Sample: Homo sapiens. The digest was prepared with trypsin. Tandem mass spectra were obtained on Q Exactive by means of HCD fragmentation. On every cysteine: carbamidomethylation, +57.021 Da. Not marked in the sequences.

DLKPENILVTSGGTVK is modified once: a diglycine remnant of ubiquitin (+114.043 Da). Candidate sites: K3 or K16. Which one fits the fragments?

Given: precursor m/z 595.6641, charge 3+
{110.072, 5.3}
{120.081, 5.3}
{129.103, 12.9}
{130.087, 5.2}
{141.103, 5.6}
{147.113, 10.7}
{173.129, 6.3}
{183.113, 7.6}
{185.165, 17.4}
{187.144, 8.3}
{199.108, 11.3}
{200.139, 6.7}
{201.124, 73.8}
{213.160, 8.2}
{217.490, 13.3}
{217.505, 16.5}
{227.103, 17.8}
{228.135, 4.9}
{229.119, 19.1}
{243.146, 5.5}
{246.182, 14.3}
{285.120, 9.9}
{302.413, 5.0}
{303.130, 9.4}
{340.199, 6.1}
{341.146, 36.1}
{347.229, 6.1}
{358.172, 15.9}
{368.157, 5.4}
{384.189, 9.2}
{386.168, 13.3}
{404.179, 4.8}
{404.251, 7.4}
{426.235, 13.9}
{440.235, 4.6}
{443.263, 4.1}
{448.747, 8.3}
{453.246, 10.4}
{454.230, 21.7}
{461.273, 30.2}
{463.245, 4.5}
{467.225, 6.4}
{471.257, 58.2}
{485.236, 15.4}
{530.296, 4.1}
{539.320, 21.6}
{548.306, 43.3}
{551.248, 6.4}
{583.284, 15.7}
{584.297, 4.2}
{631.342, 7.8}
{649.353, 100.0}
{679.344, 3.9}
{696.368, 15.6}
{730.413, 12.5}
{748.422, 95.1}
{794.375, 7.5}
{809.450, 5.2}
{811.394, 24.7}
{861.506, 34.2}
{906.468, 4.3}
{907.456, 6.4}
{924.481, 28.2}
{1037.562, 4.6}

On the basis of b3 at 471.257, y7 at 649.353 and y8 at 748.422, the site that fits is K3, not K16. K3 is the modified position, so the peptide reads DLK[+114.0429]PENILVTSGGTVK.

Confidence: very strong, 99%
Labelled peaks: 649.353 y7; 748.422 y8; 201.124 a2; 471.257 b3; 548.306 y6; 341.146 PEN internal; 861.506 y9; 461.273 y5; 924.481 b7; 811.394 b6; 454.230 b3-NH3; 229.119 b2; 227.103 PE internal; 185.165 LV-CO internal; 583.284 K[+114.0429]PEN internal; 246.182 y2; 129.103 y1-H2O; 730.413 y8-H2O; 199.108 PE-CO internal; 147.113 y1; 453.246 b3-H2O; 303.130 TSGG internal; 213.160 LV internal; 631.342 y7-H2O; 794.375 b6-NH3; 404.251 y4; 200.139 NI-CO internal; 907.456 b7-NH3; 347.229 y3; 340.199 K[+114.0429]P internal; 130.087 y1-NH3; 228.135 NI internal; 1037.562 b8; 906.468 b7-H2O; 530.296 y6-H2O; 443.263 a3; 679.344 b5-H2O